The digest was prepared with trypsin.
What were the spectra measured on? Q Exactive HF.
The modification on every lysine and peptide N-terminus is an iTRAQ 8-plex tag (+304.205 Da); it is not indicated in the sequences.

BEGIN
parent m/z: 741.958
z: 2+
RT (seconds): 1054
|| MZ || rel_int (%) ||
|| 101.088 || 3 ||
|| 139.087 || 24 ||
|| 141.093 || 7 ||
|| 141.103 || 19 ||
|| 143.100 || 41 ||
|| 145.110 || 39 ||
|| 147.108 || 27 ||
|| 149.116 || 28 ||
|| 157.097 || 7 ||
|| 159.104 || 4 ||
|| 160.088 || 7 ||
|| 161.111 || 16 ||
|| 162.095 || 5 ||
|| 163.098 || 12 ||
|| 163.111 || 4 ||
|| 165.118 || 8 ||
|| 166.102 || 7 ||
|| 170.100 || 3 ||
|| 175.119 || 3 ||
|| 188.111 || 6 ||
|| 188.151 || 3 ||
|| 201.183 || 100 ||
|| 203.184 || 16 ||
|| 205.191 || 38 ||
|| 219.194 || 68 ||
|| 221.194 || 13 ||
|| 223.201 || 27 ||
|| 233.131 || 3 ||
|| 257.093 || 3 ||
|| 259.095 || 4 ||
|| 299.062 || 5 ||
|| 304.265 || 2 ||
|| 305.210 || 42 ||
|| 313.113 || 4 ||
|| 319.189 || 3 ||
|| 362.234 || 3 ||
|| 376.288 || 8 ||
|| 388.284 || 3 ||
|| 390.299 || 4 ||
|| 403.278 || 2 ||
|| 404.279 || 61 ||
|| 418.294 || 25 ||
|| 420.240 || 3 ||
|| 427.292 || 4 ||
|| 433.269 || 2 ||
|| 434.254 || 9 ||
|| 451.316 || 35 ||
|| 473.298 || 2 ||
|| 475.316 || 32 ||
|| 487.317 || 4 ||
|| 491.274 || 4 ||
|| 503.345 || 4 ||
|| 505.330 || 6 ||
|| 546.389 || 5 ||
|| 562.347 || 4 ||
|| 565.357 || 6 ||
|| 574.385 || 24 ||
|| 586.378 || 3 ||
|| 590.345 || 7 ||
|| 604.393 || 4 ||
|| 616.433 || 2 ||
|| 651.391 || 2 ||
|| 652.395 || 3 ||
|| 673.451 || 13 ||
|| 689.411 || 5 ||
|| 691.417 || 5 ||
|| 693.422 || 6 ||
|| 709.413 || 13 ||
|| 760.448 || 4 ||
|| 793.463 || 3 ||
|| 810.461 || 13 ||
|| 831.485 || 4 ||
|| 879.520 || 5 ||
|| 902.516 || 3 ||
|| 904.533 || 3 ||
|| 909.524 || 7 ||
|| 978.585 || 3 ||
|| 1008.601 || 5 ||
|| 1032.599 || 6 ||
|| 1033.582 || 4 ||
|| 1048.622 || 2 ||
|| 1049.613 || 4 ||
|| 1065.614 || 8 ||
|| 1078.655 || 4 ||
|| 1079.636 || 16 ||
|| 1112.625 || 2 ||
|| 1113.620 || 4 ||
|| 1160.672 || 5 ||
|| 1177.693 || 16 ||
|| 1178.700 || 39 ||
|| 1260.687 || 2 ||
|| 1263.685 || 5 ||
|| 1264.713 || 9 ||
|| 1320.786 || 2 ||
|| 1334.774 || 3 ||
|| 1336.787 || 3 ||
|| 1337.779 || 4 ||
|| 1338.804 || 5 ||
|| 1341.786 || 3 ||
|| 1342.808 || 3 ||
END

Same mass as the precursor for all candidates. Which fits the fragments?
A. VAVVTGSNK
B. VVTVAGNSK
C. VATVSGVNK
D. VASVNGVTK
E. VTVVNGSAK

The answer is A. Match counts for b and y ions: 13 for A, 9 for B, 7 for C, 7 for D and 8 for E.

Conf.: 99%
Fragment annotation: whole tag at 305.210, a1 at 376.288, b1 at 404.279, y1 at 451.316, b2 at 475.316, a3 at 546.389, y2 at 565.357, b3 at 574.385, y3 at 652.395, b4 at 673.451, y4-H2O at 691.417, y4 at 709.413, y5 at 810.461, y6 at 909.524, y7 at 1008.601, b8 at 1032.599, y8 at 1079.636